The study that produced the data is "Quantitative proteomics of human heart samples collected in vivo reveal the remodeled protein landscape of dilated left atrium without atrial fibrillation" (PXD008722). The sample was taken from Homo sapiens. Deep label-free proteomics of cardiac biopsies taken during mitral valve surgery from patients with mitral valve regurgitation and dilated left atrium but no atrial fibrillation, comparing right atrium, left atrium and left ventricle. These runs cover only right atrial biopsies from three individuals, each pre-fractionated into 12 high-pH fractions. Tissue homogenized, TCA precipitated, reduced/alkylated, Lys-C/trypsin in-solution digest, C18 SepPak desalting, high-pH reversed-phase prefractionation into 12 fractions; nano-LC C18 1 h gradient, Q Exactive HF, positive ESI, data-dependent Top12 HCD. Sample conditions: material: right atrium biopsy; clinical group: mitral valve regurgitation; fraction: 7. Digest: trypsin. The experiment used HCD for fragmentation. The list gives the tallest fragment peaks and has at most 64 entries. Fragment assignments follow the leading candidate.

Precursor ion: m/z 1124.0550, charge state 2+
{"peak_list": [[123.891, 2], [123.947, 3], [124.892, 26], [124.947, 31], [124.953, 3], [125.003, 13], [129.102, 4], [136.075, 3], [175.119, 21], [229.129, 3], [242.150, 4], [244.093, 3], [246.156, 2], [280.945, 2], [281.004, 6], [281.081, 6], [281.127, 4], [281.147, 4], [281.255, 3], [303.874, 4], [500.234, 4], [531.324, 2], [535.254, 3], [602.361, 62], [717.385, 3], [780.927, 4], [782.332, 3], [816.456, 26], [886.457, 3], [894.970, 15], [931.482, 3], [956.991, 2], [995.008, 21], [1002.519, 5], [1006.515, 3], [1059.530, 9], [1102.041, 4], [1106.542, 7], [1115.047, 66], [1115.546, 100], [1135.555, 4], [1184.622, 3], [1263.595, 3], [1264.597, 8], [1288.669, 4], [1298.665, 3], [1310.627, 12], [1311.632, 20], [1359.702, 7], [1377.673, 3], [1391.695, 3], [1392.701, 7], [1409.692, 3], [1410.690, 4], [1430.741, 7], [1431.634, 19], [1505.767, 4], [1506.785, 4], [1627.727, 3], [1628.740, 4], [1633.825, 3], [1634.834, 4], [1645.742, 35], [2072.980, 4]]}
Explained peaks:
175.119	y1
246.156	y2
531.324	y5
602.361	y6
717.385	y7
816.456	y8
931.482	y9
1002.519	y10
780.927	y15++
894.970	y17++
995.008	y19++
1059.530	y20++
1645.742	b15
2072.980	b20
229.129	y2-NH3
1288.669	y12-NH3
1359.702	y13-NH3
1430.741	y14-NH3
886.457	y17-NH3++
782.332	b7-H2O
1627.727	b15-H2O
1115.047	parent-H2O++
1115.546	parent-NH3++
244.093	int. EN
1628.740	b15-H2O M+1
Shortlist: {"EEAENNLAAFRADVDAATLAR": 0.99}
Mass error: +1.2 ppm | Matched intensity: 63% | Backbone bonds with an ion: 12 of 20 | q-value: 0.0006 | Protein: Desmin (DES, P17661) | Residues: 202-222 | Protein's organism: Homo sapiens | Neutral mass: 2246.095 Da | Order taken from the database: A3-E4, L7-R11, A17-L19